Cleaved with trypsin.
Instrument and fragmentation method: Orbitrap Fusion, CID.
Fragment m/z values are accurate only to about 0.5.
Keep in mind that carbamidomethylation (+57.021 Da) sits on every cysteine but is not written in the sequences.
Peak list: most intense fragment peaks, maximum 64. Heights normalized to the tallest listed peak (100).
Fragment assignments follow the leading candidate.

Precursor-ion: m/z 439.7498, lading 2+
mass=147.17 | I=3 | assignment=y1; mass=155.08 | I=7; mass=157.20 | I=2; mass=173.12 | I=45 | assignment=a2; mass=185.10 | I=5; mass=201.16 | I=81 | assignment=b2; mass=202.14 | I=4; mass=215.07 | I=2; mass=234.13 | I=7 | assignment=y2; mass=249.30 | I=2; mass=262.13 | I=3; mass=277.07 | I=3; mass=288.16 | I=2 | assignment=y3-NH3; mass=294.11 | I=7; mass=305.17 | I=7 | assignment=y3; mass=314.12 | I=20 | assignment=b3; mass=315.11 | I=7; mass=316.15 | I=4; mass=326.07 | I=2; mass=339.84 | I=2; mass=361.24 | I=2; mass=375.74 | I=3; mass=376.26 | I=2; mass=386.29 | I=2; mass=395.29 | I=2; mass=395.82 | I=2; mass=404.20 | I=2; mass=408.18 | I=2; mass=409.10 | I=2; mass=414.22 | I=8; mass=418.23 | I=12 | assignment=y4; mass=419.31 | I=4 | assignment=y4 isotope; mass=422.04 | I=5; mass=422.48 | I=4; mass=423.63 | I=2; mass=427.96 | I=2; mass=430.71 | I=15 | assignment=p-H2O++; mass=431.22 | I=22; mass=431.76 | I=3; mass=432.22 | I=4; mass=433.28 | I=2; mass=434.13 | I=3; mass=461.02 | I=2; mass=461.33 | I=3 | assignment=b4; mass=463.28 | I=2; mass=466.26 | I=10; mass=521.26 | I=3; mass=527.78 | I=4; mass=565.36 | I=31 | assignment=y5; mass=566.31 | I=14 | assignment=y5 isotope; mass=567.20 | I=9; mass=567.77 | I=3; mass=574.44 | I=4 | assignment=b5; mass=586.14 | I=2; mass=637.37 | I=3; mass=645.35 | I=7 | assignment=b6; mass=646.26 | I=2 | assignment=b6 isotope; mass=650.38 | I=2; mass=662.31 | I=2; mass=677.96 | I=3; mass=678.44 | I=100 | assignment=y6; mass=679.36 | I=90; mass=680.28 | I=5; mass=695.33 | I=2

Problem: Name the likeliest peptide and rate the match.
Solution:
1) AELFLASK, probability 0.99